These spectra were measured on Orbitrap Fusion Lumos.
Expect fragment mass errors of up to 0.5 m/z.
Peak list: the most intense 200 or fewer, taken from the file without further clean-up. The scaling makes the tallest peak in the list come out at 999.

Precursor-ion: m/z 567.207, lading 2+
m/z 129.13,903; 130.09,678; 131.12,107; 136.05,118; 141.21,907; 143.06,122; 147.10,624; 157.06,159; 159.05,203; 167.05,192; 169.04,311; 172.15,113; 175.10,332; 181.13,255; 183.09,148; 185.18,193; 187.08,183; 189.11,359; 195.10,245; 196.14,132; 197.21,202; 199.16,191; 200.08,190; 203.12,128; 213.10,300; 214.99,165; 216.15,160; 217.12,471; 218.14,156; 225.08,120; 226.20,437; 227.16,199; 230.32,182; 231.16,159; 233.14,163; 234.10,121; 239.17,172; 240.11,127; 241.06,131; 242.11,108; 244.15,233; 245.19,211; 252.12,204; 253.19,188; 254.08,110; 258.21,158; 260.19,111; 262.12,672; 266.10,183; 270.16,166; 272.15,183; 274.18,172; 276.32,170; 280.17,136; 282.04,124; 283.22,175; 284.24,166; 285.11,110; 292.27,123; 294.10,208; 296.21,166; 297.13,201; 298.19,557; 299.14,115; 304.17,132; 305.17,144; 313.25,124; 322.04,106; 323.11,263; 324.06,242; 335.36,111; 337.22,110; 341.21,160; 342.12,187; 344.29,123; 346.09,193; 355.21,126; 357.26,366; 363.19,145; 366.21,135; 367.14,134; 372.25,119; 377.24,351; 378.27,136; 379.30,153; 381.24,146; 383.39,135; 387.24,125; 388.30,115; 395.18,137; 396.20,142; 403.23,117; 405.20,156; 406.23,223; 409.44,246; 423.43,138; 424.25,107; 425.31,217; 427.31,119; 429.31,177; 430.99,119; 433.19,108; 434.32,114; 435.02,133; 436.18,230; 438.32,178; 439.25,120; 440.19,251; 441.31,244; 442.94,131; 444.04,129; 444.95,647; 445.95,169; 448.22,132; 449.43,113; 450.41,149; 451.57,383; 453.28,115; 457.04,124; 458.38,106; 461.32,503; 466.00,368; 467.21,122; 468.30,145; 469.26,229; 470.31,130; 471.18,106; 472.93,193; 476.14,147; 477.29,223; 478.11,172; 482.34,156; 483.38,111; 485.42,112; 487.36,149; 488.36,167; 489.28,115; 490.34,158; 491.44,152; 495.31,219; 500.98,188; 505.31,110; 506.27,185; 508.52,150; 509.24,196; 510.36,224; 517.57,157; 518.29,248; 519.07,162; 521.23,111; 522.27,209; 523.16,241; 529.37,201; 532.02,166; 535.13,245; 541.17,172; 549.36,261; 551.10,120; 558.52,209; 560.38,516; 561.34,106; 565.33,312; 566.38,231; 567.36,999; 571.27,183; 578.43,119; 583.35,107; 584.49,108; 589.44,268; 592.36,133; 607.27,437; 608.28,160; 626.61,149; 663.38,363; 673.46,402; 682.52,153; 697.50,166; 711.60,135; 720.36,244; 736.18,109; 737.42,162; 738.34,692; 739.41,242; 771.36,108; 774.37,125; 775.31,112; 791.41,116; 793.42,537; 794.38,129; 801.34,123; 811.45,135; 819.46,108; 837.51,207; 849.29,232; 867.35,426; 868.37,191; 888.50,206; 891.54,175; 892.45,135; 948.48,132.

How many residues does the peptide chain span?
Peptide length = 9 residues.

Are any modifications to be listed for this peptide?
Yes. To report: phosphorylation on S1.

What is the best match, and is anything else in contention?
S(+79.97)VEMTEDDK
Estimated probability: 99%

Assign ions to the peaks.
[(129.13, "y1-H2O"), (147.10, "y1"), (169.04, "b2-H3PO4"), (262.12, "y2"), (298.19, "b3-H3PO4"), (377.24, "y3"), (396.20, "b3"), (506.27, "y4"), (607.27, "y5"), (608.28, "y5 13C"), (738.34, "y6"), (739.41, "y6 13C"), (867.35, "y7"), (868.37, "y7 13C")]

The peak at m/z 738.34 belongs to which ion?
Identity of m/z 738.34: y6 - the last 6 residues (MTEDDK), charge 1+.